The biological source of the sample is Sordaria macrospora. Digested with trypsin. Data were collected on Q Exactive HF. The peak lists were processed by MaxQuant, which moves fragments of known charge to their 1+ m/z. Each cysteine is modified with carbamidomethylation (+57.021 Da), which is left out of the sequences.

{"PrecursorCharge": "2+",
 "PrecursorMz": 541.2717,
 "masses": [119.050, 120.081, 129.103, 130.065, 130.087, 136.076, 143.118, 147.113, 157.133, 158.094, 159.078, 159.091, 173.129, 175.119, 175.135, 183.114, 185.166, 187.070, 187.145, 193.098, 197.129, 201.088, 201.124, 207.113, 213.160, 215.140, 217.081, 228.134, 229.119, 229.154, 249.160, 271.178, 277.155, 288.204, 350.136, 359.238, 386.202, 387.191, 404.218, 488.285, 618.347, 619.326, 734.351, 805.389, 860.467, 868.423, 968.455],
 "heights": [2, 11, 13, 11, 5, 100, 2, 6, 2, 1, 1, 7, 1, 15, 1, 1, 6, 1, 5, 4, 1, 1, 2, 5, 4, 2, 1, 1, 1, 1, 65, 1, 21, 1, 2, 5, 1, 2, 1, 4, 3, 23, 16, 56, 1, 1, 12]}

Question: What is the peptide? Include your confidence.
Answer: {"LYADMEALR": "99%"}

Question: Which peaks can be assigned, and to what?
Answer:
175.119 → y(1)
288.204 → y(2)
359.238 → y(3)
488.285 → y(4)
619.326 → y(5)
734.351 → y(6)
805.389 → y(7)
968.455 → y(8)
277.155 → b(2)
158.094 → y(1)-NH3
271.178 → y(2)-NH3
249.160 → a(2)
159.078 → internal AD-CO
187.070 → internal AD
201.088 → internal EA
350.136 → internal YAD
136.076 → imm(Y)

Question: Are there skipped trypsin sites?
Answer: There are none.